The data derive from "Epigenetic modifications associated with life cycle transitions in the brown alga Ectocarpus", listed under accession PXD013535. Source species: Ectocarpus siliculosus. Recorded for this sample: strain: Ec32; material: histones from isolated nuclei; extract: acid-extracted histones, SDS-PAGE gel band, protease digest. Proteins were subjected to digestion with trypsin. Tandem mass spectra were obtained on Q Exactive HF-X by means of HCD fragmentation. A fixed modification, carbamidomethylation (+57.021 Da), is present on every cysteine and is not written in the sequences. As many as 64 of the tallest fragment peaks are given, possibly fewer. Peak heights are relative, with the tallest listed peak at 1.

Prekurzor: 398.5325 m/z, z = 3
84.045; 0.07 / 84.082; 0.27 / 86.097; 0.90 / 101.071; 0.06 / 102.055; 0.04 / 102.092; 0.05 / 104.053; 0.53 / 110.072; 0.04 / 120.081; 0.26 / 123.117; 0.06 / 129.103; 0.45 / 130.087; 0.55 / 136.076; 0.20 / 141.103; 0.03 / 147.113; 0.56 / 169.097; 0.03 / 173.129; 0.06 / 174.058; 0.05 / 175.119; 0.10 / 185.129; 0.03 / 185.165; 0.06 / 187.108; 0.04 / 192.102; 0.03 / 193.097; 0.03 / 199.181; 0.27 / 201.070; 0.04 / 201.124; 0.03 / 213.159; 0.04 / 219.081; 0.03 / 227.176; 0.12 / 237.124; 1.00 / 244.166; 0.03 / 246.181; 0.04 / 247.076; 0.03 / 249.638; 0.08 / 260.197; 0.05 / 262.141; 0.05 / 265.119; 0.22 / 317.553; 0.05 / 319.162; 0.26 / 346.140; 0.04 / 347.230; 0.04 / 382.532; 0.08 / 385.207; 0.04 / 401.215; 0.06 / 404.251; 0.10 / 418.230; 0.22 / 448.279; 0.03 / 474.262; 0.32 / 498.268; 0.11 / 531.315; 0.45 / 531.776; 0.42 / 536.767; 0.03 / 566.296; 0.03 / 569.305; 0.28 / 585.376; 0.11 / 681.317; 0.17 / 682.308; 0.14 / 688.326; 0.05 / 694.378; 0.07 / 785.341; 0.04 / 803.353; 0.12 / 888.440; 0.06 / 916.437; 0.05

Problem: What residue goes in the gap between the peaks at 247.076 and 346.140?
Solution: The gap is 99.064, which matches valine (V), residue mass 99.068.

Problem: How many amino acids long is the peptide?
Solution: It contains 10 residues.

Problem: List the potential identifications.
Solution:
1. MDVRDETSIK (confident)

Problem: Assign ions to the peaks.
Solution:
y1+: 147.113
y2+: 260.197
y3+: 347.230
y4+: 448.279
y8++: 474.262
y9++: 531.776
b2+: 247.076
b3+: 346.140
y1-H2O+: 129.103
y1-NH3+: 130.087
a2+: 219.081
imm E-H2O: 84.045
imm K-NH3: 84.082
imm L/I: 86.097
imm E: 102.055
imm M: 104.053
Looks chimeric with: TYLVGDK (2+), giving y2+ 262.141, b2+ 265.119, y3+ 319.162, y4+ 418.230, y5+ 531.315, y6+ 694.378